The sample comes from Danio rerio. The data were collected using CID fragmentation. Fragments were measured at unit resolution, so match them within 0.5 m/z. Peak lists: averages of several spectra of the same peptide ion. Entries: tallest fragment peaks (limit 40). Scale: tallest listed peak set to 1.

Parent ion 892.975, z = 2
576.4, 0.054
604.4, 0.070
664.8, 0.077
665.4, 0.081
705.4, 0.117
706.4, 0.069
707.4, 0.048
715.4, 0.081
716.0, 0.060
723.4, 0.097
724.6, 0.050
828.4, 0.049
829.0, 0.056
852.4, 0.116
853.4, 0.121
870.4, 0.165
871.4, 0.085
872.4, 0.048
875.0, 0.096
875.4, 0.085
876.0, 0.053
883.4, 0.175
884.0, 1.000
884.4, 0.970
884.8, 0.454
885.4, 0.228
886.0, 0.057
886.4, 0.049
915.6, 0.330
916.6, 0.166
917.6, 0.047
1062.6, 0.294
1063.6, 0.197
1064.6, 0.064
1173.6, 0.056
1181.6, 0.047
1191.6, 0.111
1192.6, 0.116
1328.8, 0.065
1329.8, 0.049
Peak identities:
ion	m/z
y5	604.4
y8	915.6
y9	1062.6
y10	1191.6
y11	1328.8
y11(2+)	664.8
y12(2+)	715.4
y14(2+)	828.4
b6	723.4
b7	870.4
b10	1181.6
y10-18	1173.6
b5-18	576.4
b6-18	705.4
b7-18	852.4
prec-18(2+)	884.0
b6-18 iso1	706.4
b6 iso1	724.6
b7 iso1	871.4
y8 iso1	916.6
y9 iso1	1063.6
y11 iso1	1329.8
Suggested sequence: ELLTHEFPTLTEQVK (0.99)
Calculated monoisotopic mass: 1783.9356 Da
Matched intensity: 54%
Backbone bonds with an ion: 7 of 14
Order taken from the database: P8-L10, T11-K15